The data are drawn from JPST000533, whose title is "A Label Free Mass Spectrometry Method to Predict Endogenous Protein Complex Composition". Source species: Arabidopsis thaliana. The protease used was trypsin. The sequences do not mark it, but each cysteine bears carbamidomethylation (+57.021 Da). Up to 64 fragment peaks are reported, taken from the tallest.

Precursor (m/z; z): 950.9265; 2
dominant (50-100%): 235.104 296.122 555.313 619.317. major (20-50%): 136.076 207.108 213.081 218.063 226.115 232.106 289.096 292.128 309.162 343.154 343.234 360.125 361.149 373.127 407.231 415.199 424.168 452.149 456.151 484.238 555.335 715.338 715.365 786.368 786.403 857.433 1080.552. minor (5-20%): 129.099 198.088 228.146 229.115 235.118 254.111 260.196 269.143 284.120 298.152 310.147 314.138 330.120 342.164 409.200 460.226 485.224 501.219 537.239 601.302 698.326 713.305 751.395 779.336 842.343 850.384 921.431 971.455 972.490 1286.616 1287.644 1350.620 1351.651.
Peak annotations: {"555.313": "y5-CH4SO", "235.104": "b2", "619.317": "y5", "136.076": "immonium Y", "715.338": "y6-CH4SO", "407.231": "y3", "343.234": "y3-CH4SO", "289.096": "AGC internal", "292.128": "b3", "260.196": "y2", "921.431": "y8", "779.336": "y6", "601.302": "y5-H2O", "1350.620": "y12", "850.384": "y7", "971.455": "y9-CH4SO"}
Candidate: YAGCVSDLNAACPDM[+15.9949]LK
Certainty: 99%
Elemental formula: C78H125N21O28S3
Precursor mass error: +11.5 ppm
Bond coverage: 9 of 16
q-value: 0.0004
Measured neutral mass: 1899.838 Da
Order taken from the database: Y1-A2, C4-V5, S6-N9, P13-D14, L16-K17